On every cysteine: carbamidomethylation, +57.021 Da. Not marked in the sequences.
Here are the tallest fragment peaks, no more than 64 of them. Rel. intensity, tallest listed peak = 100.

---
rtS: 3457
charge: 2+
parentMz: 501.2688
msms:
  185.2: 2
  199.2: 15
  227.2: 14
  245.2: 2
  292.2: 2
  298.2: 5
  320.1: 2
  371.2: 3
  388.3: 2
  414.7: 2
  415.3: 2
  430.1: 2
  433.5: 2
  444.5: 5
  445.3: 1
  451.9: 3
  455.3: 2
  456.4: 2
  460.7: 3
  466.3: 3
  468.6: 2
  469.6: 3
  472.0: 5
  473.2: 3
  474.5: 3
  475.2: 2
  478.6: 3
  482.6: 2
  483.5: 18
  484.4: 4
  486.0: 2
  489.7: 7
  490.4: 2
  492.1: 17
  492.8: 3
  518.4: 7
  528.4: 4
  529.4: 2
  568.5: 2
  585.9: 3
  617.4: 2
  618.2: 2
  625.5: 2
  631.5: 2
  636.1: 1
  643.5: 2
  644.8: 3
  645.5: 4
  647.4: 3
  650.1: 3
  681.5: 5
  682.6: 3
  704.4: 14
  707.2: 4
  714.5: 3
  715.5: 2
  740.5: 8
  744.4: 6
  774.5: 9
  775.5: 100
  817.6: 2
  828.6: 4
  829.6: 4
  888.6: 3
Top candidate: IIAGEFGER(+10.01) (confident, 99%)
Explained intensity: 52% | Bond coverage: 6 of 8 | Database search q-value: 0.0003 | Protein: Hydrolase (NWMN_0584, A0A0H3K7C3) | Protein positions: 205-213 | Organism: Staphylococcus aureus | Neutral mass: 1000.523 Da
Assignments:
185.2,y1
371.2,y3
518.4,y4
647.4,y5
704.4,y6
775.5,y7
388.3,y7++
227.2,b2
484.4,b5
466.3,b5-H2O
199.2,a2
456.4,a5
492.1,precursor-H2O++

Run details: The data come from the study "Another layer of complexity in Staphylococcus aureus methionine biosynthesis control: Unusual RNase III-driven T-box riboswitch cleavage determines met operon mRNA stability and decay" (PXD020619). Material from Staphylococcus aureus subsp. aureus str. Newman was analysed. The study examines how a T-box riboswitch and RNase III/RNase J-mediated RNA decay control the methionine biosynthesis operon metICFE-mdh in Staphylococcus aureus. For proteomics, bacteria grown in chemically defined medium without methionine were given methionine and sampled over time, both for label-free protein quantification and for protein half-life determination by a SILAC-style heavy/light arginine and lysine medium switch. The peptides result from digestion with trypsin. Peptides were fragmented with CID. Low-resolution MS/MS; allow 0.5 m/z on fragment masses.